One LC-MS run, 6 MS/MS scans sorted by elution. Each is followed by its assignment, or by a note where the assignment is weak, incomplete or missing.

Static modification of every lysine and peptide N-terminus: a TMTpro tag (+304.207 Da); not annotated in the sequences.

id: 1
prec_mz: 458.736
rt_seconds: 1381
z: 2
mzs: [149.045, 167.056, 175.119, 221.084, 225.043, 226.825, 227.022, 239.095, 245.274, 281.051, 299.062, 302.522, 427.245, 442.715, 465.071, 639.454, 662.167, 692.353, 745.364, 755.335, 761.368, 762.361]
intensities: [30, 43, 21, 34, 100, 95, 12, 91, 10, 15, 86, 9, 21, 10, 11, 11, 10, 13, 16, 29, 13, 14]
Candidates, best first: no peptide assigned

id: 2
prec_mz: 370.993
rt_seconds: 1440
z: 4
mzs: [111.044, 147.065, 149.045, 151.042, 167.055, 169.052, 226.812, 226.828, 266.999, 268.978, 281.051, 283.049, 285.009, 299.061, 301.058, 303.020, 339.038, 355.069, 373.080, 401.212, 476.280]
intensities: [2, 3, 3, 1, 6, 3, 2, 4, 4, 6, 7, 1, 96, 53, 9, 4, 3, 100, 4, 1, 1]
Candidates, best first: no reliable match

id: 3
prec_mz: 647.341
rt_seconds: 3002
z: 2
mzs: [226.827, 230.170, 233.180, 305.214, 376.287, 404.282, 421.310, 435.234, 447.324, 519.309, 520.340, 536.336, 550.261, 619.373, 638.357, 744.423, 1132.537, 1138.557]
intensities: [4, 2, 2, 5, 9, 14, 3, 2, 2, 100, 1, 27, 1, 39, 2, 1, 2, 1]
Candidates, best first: {"INPDDYPR": 0.60}
What each peak is:
305.21 cleaved tag
435.23 y3
550.26 y4
744.42 b4

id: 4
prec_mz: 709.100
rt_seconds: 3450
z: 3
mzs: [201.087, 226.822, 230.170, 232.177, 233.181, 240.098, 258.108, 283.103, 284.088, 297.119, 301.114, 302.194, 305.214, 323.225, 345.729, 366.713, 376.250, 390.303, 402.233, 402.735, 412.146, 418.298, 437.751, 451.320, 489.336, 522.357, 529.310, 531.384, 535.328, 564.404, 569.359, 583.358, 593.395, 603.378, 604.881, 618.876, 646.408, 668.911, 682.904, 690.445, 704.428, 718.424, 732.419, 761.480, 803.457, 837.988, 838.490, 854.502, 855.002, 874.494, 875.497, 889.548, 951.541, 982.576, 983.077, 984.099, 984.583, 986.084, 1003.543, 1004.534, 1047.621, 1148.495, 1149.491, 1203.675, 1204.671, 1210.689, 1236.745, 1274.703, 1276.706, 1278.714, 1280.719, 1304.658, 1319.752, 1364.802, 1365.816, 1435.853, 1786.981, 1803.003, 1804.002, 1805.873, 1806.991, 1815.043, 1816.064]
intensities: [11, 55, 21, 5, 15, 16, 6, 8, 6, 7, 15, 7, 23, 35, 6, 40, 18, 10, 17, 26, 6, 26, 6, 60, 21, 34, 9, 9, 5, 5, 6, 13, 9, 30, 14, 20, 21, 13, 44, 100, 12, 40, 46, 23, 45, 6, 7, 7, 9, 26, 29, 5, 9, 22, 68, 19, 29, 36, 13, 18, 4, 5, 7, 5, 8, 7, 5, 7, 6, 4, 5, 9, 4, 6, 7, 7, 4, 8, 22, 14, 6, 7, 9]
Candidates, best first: not identified

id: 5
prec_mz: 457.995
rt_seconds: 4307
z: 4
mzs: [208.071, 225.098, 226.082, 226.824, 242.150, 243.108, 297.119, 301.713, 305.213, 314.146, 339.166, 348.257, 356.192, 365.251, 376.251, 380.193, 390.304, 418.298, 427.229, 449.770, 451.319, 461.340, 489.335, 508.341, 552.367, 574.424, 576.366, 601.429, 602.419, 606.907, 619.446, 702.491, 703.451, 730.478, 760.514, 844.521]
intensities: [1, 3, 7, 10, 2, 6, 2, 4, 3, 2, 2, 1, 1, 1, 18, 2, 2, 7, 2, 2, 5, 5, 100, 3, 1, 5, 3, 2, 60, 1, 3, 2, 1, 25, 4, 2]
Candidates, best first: unidentified

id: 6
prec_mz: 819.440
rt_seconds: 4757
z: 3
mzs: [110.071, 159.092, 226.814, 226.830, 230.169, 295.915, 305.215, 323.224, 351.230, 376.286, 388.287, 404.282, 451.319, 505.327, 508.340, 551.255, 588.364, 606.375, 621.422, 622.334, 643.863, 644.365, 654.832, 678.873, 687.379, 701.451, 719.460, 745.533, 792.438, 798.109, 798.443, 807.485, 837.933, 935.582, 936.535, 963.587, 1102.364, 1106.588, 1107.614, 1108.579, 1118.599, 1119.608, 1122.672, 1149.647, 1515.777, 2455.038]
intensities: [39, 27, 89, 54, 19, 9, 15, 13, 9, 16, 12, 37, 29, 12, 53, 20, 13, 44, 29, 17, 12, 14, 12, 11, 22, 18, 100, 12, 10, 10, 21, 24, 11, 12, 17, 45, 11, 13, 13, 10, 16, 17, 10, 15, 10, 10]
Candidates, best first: no confident match

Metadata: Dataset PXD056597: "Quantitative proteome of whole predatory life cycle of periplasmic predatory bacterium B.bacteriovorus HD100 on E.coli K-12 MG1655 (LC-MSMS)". The sample was obtained from Bdellovibrio bacteriovorus HD100. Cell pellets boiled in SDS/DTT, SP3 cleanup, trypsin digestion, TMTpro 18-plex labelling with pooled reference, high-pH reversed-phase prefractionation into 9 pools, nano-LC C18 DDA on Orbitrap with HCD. The sample: strain: HD100 and K-12 MG1655; material: cell pellet; genotype: wild type; medium: Ca/HEPES buffer. Protein cleavage by trypsin. The measurements were made on Orbitrap Fusion Lumos.